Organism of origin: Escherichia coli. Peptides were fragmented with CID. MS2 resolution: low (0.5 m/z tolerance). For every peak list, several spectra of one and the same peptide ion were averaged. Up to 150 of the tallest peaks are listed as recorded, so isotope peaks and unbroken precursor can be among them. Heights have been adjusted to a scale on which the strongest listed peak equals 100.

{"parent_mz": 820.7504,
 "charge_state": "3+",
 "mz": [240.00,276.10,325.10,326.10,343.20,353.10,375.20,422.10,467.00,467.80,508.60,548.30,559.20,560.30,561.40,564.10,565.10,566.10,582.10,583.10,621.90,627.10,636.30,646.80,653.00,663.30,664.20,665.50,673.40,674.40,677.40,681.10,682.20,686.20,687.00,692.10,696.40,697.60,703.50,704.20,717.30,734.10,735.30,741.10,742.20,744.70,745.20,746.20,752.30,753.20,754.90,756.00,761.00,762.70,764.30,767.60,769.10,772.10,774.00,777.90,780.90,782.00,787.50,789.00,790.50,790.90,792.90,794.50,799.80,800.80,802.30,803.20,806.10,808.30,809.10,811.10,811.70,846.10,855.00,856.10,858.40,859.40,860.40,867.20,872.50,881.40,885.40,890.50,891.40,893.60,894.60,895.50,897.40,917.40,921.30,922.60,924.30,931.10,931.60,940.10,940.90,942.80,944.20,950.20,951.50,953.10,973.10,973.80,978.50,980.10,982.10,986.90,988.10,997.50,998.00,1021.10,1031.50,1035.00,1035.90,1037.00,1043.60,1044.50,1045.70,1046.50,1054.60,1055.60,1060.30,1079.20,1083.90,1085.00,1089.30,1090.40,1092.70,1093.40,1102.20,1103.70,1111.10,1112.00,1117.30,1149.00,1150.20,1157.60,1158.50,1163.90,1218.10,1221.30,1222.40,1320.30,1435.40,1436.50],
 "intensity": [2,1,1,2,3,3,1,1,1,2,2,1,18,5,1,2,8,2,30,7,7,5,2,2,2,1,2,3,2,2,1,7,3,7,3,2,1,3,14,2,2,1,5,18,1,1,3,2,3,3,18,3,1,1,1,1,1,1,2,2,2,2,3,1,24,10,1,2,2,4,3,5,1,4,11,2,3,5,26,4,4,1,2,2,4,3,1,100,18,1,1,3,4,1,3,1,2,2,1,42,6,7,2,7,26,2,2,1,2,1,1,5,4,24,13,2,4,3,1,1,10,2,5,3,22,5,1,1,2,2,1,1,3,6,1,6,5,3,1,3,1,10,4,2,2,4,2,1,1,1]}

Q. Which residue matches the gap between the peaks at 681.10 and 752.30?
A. The spacing comes out at 71.20. That corresponds to alanine (A), residue mass 71.04.

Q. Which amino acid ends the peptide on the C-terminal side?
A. K = lysine.

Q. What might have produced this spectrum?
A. Q(pyro)QLNDVAEAHELLRDADALVEK - 99%

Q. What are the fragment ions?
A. y5 559.20, y7 745.20, y8 860.40, y11++ 621.90, y13++ 754.90, y14++ 790.50, y15++ 855.00, y16++ 890.50, y17++ 940.10, y18++ 997.50, y19++ 1054.60, y19+++ 703.50, y20++ 1111.10, y20+++ 741.10, b3 353.10, b5 582.10, b6 681.10, b7 752.30, b14++ 800.80, b15++ 858.40, b17++ 951.50, b18++ 986.90, b19++ 1043.60, b21++ 1157.60, y5 iso1 560.30, b5 iso1 583.10, b6 iso1 682.20

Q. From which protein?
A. Probable pyruvate-flavodoxin oxidoreductase (ydbK, P52647), residues 934 to 955.

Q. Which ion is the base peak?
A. m/z 890.50 = y16++; the last 16 residues (AEAHELLRDADALVEK), charge 2+.